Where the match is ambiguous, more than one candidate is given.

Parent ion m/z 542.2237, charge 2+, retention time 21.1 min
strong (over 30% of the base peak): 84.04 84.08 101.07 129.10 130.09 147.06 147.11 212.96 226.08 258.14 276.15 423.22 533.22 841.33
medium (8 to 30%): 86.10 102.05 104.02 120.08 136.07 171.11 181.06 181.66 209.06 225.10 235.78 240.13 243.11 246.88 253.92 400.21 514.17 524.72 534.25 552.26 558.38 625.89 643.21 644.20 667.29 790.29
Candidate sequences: {"QNC[+71.0371]DQ[+0.9840]FEK": "confident, 99%"}
Chemical formula: C44H66N12O18S; Precursor error: -0.9 ppm; Taxon: Bos taurus; Stretches of unproven order: Q1-N2
Assigned peaks: 147.11 y1, 129.10 y1-H2O, 84.04 immonium E-H2O, 533.22 prec-H2O^2, 130.09 y1-NH3, 84.08 immonium K-NH3, 276.15 y2, 258.14 y2-H2O, 423.22 y3, 101.07 a1, 841.33 y6, 226.08 b2-NH3, 120.08 immonium F, 667.29 y5, 514.17 b4-H2O, 102.05 immonium E, 552.26 y4, 534.25 y4-H2O, 644.20 b5-NH3, 225.10 b2-H2O, 643.21 b5-H2O, 790.29 b6-H2O, 243.11 b2

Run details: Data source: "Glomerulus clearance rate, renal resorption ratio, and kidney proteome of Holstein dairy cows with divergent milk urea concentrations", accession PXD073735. The sample is from Bos taurus. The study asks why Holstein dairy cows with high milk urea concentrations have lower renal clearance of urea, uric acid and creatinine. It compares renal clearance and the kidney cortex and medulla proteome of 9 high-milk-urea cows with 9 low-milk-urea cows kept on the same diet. Sample details: strain: German Holstein; material: kidney cortex and medulla; medium: total mixed ration, 15% crude protein. Proteolytic enzyme: trypsin. Tandem mass spectra were obtained on Q Exactive HF.